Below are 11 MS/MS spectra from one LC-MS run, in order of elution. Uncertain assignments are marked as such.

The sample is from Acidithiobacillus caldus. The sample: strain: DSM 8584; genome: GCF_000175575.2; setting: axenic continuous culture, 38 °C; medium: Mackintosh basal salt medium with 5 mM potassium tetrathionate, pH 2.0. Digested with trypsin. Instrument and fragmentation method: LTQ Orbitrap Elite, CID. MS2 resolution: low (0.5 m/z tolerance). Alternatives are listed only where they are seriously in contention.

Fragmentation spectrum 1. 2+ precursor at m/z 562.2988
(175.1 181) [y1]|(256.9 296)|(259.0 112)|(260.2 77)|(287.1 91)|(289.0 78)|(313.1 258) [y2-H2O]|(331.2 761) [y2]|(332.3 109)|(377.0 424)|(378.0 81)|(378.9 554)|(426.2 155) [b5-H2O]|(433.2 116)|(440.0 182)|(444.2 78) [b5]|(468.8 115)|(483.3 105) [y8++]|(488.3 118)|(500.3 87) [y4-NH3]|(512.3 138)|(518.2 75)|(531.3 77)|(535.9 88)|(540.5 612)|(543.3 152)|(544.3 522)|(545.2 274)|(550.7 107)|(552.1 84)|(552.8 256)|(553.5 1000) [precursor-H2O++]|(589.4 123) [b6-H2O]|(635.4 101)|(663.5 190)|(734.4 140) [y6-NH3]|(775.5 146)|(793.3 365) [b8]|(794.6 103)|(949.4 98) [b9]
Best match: TGTLAYADRR (confidence 0.90)
Modified residues: none; Calculated monoisotopic mass: 1122.5782 Da; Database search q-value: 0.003; Measured neutral mass: 1122.583 Da

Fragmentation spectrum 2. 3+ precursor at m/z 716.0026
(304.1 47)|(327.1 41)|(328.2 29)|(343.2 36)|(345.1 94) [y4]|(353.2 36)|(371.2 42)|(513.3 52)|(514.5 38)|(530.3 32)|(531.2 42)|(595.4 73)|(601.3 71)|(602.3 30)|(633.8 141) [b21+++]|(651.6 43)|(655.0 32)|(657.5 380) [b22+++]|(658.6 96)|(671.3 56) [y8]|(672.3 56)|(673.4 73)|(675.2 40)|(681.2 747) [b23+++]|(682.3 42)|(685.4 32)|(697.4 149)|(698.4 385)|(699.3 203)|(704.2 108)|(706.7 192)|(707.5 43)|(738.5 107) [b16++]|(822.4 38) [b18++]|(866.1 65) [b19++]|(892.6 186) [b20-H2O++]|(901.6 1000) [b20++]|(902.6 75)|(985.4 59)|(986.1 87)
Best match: ASSHGETPSGELHGGAPASAPAAS (confidence 0.60)
Measured neutral mass: 2144.986 Da

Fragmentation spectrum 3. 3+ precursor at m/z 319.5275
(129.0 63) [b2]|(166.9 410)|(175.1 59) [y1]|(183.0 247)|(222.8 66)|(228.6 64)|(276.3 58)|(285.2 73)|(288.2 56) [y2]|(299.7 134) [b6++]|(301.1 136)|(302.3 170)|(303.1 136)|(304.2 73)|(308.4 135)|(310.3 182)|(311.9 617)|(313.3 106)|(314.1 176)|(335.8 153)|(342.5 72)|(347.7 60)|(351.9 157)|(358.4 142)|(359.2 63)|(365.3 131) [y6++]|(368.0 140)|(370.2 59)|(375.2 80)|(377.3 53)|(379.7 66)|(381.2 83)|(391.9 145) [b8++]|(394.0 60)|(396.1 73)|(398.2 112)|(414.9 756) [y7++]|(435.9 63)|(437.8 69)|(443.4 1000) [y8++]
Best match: AGVRVDALR (confidence 0.85)
Modified residues: none; Calculated monoisotopic mass: 955.5563 Da; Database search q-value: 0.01; Measured neutral mass: 955.561 Da

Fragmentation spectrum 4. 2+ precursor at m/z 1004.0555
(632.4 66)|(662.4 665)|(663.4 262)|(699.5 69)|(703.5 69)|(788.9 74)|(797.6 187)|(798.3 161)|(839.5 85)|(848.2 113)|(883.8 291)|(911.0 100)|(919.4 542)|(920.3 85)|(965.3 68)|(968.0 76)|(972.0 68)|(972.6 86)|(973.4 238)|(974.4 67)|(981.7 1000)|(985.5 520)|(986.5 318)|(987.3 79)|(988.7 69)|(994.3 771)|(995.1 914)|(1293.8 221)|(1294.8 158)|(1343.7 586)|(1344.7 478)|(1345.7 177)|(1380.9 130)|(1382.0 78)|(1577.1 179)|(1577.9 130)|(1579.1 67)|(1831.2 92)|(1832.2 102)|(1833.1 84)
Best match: unassigned
Measured neutral mass: 2006.096 Da

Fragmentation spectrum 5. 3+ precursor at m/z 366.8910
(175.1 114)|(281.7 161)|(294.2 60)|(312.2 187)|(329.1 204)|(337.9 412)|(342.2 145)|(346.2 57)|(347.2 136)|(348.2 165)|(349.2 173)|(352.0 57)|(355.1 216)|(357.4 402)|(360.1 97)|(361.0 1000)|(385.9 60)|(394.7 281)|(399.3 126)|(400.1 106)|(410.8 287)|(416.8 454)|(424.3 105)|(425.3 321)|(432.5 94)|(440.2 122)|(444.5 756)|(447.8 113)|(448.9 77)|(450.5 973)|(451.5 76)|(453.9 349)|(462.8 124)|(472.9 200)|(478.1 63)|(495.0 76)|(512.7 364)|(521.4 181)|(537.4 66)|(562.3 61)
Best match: no reliable match
Measured neutral mass: 1097.651 Da

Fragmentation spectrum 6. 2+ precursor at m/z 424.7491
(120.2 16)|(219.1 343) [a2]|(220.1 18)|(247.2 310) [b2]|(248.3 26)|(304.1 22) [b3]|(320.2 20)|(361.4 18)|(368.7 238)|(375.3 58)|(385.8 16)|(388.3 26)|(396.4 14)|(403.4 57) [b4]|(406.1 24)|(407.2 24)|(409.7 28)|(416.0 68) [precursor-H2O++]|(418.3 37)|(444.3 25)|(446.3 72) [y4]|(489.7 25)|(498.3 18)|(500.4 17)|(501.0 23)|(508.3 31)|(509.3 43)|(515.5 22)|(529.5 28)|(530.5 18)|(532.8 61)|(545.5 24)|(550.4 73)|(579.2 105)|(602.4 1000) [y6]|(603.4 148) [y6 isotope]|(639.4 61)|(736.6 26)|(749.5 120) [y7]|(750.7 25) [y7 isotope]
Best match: VFGVGLEK (confidence 0.75)
Measured neutral mass: 847.484 Da

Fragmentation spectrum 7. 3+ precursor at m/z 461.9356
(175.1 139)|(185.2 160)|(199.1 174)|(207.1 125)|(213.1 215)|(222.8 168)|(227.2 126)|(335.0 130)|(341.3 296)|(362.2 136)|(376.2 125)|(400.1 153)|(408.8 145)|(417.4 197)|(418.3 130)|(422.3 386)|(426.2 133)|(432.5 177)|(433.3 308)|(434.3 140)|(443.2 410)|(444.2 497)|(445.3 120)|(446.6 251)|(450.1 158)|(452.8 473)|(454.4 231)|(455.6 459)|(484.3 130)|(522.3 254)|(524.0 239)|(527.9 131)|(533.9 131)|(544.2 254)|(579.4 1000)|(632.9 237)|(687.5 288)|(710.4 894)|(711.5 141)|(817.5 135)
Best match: no confident match
Measured neutral mass: 1382.785 Da

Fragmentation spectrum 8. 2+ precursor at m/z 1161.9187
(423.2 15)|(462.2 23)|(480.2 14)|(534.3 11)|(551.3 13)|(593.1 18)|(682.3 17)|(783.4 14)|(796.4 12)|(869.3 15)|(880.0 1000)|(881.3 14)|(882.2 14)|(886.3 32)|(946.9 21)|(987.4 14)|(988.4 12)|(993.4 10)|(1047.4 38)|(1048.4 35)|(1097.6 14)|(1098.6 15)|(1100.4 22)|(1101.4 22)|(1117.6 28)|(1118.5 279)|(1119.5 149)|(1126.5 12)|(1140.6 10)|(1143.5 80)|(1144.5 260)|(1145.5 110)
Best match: unidentified
Measured neutral mass: 2321.823 Da

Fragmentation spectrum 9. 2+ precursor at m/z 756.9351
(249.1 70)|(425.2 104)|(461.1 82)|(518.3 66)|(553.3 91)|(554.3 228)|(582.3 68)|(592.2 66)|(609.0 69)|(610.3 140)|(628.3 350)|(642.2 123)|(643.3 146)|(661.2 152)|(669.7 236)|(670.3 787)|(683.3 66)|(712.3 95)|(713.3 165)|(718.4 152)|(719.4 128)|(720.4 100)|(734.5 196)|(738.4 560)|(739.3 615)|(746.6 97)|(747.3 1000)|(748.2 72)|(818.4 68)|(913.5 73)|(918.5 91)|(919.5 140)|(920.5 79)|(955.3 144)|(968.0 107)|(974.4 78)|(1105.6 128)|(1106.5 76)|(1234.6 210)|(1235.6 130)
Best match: unassigned
Measured neutral mass: 1511.856 Da

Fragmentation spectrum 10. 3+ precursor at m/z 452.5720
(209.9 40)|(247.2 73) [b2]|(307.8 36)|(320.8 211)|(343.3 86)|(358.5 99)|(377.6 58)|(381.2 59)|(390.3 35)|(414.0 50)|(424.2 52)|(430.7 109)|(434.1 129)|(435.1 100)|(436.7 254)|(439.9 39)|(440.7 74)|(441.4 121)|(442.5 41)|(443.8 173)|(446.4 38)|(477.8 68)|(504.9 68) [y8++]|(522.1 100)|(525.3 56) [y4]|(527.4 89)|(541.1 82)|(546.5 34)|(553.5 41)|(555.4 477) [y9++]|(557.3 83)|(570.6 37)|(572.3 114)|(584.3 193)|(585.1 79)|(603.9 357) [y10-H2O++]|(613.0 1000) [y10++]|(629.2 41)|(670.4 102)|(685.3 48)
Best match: MDTLQEILQHK (confidence 0.35)
Measured neutral mass: 1354.694 Da

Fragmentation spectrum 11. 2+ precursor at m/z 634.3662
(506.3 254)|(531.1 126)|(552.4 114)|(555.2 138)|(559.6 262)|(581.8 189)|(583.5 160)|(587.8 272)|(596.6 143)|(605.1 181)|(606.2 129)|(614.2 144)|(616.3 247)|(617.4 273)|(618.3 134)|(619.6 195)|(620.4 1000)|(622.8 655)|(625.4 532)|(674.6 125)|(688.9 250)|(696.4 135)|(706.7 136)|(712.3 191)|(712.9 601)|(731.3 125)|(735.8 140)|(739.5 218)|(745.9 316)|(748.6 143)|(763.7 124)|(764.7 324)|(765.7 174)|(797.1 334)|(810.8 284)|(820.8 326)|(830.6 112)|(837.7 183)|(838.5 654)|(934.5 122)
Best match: unassigned
Measured neutral mass: 1266.718 Da